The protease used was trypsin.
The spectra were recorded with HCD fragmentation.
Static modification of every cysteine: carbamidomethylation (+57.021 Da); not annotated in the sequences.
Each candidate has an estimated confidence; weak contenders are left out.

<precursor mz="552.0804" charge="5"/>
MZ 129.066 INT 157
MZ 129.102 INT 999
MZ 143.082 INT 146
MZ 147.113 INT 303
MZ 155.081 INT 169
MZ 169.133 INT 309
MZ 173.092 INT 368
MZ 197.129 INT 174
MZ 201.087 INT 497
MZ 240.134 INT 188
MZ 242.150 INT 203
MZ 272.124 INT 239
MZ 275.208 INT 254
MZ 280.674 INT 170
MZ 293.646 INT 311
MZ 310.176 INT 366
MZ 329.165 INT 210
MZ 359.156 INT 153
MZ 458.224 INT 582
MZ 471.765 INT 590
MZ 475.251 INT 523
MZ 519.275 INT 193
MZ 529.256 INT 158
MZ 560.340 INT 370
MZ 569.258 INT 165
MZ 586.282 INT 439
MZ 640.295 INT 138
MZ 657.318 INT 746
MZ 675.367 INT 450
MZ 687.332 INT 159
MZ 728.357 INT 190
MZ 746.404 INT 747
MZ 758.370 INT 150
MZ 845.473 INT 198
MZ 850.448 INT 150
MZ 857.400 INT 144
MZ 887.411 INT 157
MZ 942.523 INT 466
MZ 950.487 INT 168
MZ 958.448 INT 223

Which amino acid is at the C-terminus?
K, lysine.

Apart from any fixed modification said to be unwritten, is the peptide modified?
Yes. The peptide carries the following: deamidation on N12.

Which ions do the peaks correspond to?
y1 147.11; y2 275.21; y5 560.34; y5^2 280.67; y6 675.37; y7 746.40; y8 845.47; y9 942.52; y9^2 471.77; y16^2 850.45; y18^2 950.49; b3 359.16; b4 458.22; b5 586.28; b5^2 293.65; b6 657.32; b6^2 329.17; b7 728.36; b8 857.40; y1-H2O 129.10; b5-NH3 569.26; b6-NH3 640.30; int AA 143.08; int PV-CO 169.13; int AE-CO 173.09; int PV 197.13; int AE 201.09; int AAE 272.12

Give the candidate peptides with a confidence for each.
KDDVQAAEAEAN(deam)KKDEAPVADGVEKK [0.95]

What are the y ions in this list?
y1, y2, y5, y6, y7, y8, y9, y16 and y18.

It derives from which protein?
Neuromodulin (GAP43, P17677), residues 56 to 81.

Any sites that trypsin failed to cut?
Missed cleavages: 4; C-terminal to K1, K13, K14 and K25.